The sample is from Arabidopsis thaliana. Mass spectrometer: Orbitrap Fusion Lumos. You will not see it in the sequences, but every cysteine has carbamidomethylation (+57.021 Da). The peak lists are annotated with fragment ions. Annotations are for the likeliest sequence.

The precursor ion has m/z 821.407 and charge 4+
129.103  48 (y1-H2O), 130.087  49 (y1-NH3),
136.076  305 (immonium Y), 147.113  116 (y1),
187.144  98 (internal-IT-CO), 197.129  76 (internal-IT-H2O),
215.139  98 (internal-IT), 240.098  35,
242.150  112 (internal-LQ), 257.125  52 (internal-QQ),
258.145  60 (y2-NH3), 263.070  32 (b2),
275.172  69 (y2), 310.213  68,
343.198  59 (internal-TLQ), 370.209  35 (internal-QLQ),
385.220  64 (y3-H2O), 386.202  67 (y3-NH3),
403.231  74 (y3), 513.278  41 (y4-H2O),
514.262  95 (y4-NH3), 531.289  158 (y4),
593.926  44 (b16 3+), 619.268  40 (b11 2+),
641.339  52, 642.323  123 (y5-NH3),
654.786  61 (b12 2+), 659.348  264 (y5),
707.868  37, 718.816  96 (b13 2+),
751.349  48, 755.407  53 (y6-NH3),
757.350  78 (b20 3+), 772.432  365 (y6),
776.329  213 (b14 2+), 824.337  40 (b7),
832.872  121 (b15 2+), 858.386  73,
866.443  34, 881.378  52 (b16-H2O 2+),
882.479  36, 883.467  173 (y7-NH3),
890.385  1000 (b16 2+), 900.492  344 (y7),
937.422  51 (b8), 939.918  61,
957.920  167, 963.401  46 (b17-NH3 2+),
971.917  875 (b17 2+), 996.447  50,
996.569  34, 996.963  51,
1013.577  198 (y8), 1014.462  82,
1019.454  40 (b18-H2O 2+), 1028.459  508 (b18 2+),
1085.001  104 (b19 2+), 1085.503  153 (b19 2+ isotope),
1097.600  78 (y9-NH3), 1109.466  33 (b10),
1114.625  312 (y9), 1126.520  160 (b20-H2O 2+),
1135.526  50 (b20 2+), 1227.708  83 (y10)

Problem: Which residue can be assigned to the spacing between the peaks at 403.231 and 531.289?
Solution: Subtraction gives 128.058, which matches the residue mass of glutamine (Q) (128.059).

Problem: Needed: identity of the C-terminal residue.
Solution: Lysine, K.

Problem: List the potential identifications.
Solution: DM(ox)LSHSHIGDQAQDLDYLITLQLQQQQK
Confidence: 99%

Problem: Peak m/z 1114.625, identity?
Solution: The peak at m/z 1114.625 belongs to y9, i.e. the last 9 residues (TLQLQQQQK), charge 1+.

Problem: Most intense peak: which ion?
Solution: mz=890.385; ion=b16 2+; description=the first 16 residues (DMLSHSHIGDQAQDLD), charge 2+